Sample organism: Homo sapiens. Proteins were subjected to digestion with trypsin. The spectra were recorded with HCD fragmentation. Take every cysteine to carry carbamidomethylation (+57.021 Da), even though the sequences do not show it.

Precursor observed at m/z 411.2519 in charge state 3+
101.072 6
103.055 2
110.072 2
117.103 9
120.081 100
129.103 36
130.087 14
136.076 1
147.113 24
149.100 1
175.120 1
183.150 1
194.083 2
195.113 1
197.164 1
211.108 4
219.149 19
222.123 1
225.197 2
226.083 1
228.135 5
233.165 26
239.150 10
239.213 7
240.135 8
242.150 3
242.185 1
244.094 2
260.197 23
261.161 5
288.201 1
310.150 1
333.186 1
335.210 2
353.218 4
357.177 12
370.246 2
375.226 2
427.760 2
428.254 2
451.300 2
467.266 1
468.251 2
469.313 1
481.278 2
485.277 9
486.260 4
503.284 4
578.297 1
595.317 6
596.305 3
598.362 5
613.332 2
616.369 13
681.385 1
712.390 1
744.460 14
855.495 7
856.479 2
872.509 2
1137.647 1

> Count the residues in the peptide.
A total of 10 residues.

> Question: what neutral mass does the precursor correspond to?
First m/z − 1.00728, then × 3: 1230.734 Da.

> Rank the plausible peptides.
1. LFVQKLQDLK [very strong, 99%]

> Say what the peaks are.
147.113 -> y1+, 260.197 -> y2+, 375.226 -> y3+, 503.284 -> y4+, 616.369 -> y5+, 744.460 -> y6+, 872.509 -> y7+, 261.161 -> b2+, 129.103 -> y1-H2O+, 130.087 -> y1-NH3+, 242.185 -> y2-H2O+, 485.277 -> y4-H2O+, 486.260 -> y4-NH3+, 855.495 -> y7-NH3+, 427.760 -> y7-H2O++, 428.254 -> y7-NH3++, 233.165 -> a2+, 228.135 -> int(VQ), 242.150 -> int(LQ), 244.094 -> int(QD), 357.177 -> int(LQD), 370.246 -> int(QKL), 469.313 -> int(VQKL), 101.072 -> immonium Q, 120.081 -> immonium F

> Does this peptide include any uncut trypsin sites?
After K5; 1 in total.

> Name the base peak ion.
The annotation at m/z 120.081 is immonium F, which stands for the immonium ion of phenylalanine.

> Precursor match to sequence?
From the calculated m/z, 411.2518, an error of +0.2 ppm follows.